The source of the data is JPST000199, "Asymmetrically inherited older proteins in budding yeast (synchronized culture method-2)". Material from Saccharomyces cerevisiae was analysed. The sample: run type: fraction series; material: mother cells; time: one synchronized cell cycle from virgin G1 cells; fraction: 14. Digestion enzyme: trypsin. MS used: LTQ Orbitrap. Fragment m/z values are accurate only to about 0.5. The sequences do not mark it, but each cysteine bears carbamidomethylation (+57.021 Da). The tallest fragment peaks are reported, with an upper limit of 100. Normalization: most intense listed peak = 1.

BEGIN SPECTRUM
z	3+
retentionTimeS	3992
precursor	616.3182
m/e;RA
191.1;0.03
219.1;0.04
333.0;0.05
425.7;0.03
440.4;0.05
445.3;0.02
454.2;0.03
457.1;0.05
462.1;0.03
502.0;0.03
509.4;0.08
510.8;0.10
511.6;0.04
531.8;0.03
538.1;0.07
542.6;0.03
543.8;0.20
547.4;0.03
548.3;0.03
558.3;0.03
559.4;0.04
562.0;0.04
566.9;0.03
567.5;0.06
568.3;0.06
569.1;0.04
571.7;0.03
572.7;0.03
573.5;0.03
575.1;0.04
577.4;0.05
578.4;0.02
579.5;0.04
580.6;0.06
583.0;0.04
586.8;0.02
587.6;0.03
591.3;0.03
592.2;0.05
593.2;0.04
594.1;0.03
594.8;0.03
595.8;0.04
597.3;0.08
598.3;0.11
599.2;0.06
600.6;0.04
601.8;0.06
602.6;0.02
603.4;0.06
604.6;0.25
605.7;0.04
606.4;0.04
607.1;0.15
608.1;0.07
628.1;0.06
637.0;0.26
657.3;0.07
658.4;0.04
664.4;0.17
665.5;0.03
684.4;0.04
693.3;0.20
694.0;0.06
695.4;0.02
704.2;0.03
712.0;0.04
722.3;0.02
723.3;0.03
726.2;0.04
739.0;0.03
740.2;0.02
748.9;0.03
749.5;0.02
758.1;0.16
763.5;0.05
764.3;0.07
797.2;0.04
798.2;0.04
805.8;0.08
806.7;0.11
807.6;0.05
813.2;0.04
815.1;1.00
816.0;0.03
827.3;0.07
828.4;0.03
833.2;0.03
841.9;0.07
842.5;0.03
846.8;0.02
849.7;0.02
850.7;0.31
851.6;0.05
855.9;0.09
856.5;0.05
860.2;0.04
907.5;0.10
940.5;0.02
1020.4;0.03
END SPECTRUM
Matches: {"FANEIHDIGSVSHSLSK(+6.02)": 0.99}
Chemical formula: C74[13C]6H125N23O27
Theoretical neutral mass: 1845.9317 Da
Precursor error: +0.6 ppm
Share of listed intensity explained: 43%
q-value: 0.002
Protein match: Serine/threonine-protein kinase PSK2 (PSK2, Q08217)
Protein positions: 444-460
Organism: Saccharomyces cerevisiae
Observed mass: 1845.933 Da
Order not fixed by the main ion series: H6-D7, G9-S10, H13-K17
What each peak is: 815.1 [y15²⁺]; 850.7 [y16²⁺]; 637.0 [y12²⁺]; 543.8 [y15³⁺]; 693.3 [y13²⁺]; 664.4 [y6]; 758.1 [y14²⁺]; 907.5 [y9]; 510.8 [y10²⁺]; 805.8 [y15-H2O²⁺]; 827.3 [b7]; 763.5 [y7]; 577.4 [y5]; 219.1 [b2]; 828.4 [b7 13C]; 665.5 [y6 13C]; 940.5 [b8]; 578.4 [y5 13C]